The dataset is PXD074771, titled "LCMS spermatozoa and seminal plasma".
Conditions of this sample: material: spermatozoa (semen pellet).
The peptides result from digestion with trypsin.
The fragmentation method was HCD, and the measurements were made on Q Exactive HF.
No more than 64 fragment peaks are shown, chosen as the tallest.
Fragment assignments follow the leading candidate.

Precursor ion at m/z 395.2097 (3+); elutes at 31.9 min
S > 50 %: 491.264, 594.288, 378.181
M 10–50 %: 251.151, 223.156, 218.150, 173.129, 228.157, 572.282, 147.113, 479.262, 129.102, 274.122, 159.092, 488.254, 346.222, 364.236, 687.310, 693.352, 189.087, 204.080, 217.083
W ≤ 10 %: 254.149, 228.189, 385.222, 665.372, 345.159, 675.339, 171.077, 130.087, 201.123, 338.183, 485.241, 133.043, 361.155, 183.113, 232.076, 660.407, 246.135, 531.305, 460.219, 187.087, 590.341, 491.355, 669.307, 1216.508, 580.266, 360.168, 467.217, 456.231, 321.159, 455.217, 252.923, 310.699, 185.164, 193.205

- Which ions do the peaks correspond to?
  y1 147.113
y2 218.150
y3 378.181
y4 491.264
y4++ 246.135
b2 251.151
b3 364.236
b4 479.262
b5 594.288
b6 693.352
y1-H2O 129.102
y1-NH3 130.087
y2-NH3 201.123
y3-H2O 360.168
y3-NH3 361.155
b3-H2O 346.222
a2 223.156
internal C[Carbamidomethyl]A-CO 204.080
internal C[Carbamidomethyl]A 232.076
internal LC[Carbamidomethyl] 274.122
internal LC[Carbamidomethyl]A 345.159
imm. C(cam) 133.043

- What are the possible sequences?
  HILDDVLC[Carbamidomethyl]AK
Reliability: 0.99
Other possibilities: nothing close

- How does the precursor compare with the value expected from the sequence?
  Error +0.5 ppm vs. calculated m/z 395.2095.

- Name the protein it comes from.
  Sperm acrosome associated 5 (LOC100061578, F6YP75), residues 107 to 116.